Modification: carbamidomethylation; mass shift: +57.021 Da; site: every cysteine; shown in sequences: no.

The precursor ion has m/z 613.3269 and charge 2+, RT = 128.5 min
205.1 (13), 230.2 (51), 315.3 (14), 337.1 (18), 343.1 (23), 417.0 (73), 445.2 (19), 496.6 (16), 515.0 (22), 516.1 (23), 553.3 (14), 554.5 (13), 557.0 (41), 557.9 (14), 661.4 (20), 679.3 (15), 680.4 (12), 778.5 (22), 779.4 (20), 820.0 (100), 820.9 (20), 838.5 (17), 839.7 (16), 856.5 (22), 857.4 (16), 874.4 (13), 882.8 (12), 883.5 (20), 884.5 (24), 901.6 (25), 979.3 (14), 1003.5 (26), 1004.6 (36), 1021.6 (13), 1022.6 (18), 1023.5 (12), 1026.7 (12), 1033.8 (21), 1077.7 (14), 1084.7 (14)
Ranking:
* SAALPIFSSFVS	moderate
Fragment ions: 205.1 y2 +VS; 883.5 y8; 230.2 b3 +SAA; 343.1 b4 +L; 553.3 b6 +PI; 874.4 b9 +FSS; 1021.6 b10 +F; 856.5 b9-H2O; 1003.5 b10-H2O; 315.3 a4; 857.4 b9-H2O+i

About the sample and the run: Source species: Homo sapiens. The sample: strain: HEK293 Flp-In T-REx; material: centrosome-nucleus complexes; extract: streptavidin pull-down (BioID). Digestion: trypsin. Instrument: Orbitrap Fusion (fragmentation by CID). The fragment scans are low resolution (about ±0.5 m/z).